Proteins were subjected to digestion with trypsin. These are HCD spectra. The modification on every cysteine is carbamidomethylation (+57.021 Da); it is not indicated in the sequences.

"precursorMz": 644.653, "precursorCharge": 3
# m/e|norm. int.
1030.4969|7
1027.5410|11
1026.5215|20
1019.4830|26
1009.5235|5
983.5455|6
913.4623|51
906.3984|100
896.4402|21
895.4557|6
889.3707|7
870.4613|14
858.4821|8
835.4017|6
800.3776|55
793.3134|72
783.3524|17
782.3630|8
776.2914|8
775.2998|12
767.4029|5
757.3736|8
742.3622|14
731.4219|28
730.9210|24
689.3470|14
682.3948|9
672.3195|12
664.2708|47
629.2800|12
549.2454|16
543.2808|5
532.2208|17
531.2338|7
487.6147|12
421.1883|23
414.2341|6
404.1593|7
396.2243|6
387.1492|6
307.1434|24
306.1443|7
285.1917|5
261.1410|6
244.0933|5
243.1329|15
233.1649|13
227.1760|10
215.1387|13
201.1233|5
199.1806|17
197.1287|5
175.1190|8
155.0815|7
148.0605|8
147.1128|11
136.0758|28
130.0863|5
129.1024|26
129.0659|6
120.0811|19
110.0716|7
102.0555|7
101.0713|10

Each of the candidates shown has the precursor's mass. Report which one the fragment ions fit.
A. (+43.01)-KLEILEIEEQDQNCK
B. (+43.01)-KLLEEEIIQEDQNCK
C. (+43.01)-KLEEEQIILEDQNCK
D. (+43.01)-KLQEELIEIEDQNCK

Best fit: C
The b and y ion matches total 7 for A, 7 for B, 14 for C and 8 for D.

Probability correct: 0.99
Peak labels: 101.0713 immonium Q | 102.0555 immonium E | 129.1024 y1-H2O | 130.0863 y1-NH3 | 147.1128 y1 | 199.1806 internal-II-CO | 215.1387 internal-LE-CO | 227.1760 internal-II | 243.1329 internal-LE | 244.0933 internal-DQ | 285.1917 b2 | 307.1434 y2 | 387.1492 internal-EEQ | 396.2243 b3-H2O | 404.1593 y3-NH3 | 414.2341 b3 | 421.1883 y3 | 531.2338 y4-H2O | 532.2208 y4-NH3 | 543.2808 b4 | 549.2454 y4 | 664.2708 y5 | 672.3195 b5 | 775.2998 y6-H2O | 776.2914 y6-NH3 | 782.3630 b6-H2O | 783.3524 b6-NH3 | 793.3134 y6 | 800.3776 b6 | 889.3707 y7-NH3 | 895.4557 b7-H2O | 896.4402 b7-NH3 | 906.3984 y7 | 913.4623 b7 | 1009.5235 b8-NH3 | 1019.4830 y8